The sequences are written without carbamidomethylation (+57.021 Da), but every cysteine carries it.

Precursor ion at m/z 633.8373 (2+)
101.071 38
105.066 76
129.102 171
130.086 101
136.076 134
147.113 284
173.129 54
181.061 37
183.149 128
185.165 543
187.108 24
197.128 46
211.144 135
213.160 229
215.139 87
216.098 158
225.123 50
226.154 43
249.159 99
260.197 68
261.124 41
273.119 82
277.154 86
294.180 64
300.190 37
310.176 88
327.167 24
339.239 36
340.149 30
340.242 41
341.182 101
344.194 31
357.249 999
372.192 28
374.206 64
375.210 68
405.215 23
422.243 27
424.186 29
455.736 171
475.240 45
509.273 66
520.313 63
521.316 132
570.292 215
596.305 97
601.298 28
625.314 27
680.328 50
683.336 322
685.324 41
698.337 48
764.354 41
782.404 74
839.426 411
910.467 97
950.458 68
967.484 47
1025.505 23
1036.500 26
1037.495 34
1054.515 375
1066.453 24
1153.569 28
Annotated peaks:
147.113	y1
294.180	y2
422.243	y3
509.273	y4
596.305	y5
683.336	y6
782.404	y7
839.426	y8
967.484	y9
1054.515	y10
213.160	b2
300.190	b3
129.102	y1-H2O
130.086	y1-NH3
277.154	y2-NH3
405.215	y3-NH3
950.458	y9-NH3
475.240	y9-H2O 2+
1036.500	y10-H2O
1037.495	y10-NH3
185.165	a2
187.108	int(VS)
216.098	int(SQ)
273.119	int(SQG)
101.071	imm. Q
Assignment: LVSQGVSSSQFK
Posterior probability: 99%
Not ruled out: none in contention
Modifications: none
Molecular formula: C55H91N15O19
Theoretical neutral mass: 1265.6616 Da
Precursor error: -1.2 ppm
Matched intensity: 49%
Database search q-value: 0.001
From protein: Immunogenic 23 kDa lipoprotein PG3 (PBR_1942, D8DWB4)
Organism: Segatella baroniae
Observed mass: 1265.660 Da
Peptide ends: one end was not made by the enzyme
Residues the ladder does not order: L1-V2

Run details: Biological source: Segatella baroniae B14. The sample: strain: B14; material: cells; medium: M2-B. Digest: trypsin. These are HCD spectra acquired on Q Exactive HF.